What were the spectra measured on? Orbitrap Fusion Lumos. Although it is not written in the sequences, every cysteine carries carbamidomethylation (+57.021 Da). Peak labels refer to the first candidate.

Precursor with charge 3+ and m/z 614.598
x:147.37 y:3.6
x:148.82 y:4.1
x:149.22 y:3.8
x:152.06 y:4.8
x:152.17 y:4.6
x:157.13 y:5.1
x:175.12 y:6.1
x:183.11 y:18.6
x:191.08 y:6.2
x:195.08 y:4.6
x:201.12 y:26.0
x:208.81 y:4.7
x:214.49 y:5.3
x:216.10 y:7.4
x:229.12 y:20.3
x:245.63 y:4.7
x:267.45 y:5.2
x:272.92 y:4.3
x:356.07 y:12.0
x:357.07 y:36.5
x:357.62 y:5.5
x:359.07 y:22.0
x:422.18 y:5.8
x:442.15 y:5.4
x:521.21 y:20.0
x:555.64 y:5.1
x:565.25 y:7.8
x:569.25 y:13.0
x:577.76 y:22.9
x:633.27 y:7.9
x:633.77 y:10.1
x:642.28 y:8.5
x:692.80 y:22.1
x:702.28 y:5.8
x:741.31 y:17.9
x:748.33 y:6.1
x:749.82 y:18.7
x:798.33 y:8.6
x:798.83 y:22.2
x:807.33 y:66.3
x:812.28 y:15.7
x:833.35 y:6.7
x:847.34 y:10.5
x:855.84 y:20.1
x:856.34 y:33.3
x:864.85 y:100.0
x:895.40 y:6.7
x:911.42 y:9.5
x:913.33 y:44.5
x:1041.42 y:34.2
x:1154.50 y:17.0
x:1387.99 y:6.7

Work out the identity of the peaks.
175.12 y1 +R | 422.18 y3 +CS | 569.25 y4 +F | 812.28 y5 +Y[+79.9663] | 913.33 y6 +T | 1041.42 y7 +K | 521.21 y7^2+ | 1154.50 y8 +L | 577.76 y8^2+ | 642.28 y9^2+ +E | 692.80 y10^2+ +T | 749.82 y11^2+ +N | 807.33 y12^2+ +D | 864.85 y13^2+ +D | 229.12 b2 +LD | 633.27 y9-H2O^2+ | 741.31 y11-NH3^2+ | 798.33 y12-H2O^2+ | 798.83 y12-NH3^2+ | 855.84 y13-H2O^2+ | 856.34 y13-NH3^2+ | 201.12 a2 | 216.10 NT internal | 633.77 y9-H2O^2+ isotope

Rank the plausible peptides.
1) LDDNTELKTY[+79.9663]FCSR | near certain

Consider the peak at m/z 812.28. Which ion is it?
Identity of m/z 812.28: y5 - the last 5 residues (YFCSR), charge 1+.